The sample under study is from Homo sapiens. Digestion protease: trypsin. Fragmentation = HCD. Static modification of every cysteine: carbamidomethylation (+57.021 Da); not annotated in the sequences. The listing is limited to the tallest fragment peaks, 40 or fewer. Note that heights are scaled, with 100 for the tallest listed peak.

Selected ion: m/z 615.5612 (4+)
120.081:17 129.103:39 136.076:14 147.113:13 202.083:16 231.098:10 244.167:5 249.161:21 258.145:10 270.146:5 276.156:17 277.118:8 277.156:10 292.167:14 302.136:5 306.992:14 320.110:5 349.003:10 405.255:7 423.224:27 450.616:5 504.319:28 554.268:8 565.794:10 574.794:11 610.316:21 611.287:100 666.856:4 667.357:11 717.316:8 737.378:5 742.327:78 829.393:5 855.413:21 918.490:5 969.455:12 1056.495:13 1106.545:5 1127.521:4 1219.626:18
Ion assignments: {"F immonium": 120.081, "y1-H2O+": 129.103, "Y immonium": 136.076, "y1+": 147.113, "int(SN)": 202.083, "int(TE)": 231.098, "a2+": 249.161, "y2-H2O+": 258.145, "y2+": 276.156, "int(FE)": 277.118, "b2+": 277.156, "int(YK)": 292.167, "int(TEA)": 302.136, "int(MGM)": 320.110, "b3+": 405.255, "y3+": 423.224, "b4+": 504.319, "y4+": 554.268, "b10-H2O++": 565.794, "b10++": 574.794, "b11++": 610.316, "y5+": 611.287, "b12++": 666.856, "b14-NH3++": 737.378, "y6+": 742.327, "y7+": 855.413, "b8+": 918.490, "y8+": 969.455, "y9+": 1056.495, "y10+": 1127.521, "b11+": 1219.626}
Possible peptides:
  IYKVPSTETEALASNLMGMFEK | 99%
Mods: none
Chemical formula: C109H175N25O35S2
Calculated monoisotopic mass: 2458.2124 Da
Error: +1.3 ppm
Explained intensity: 90%
Backbone bonds with an ion: 16 of 21
Taxon: Homo sapiens
Order not fixed by the main ion series: I1-Y2, P5-E8, T9-E10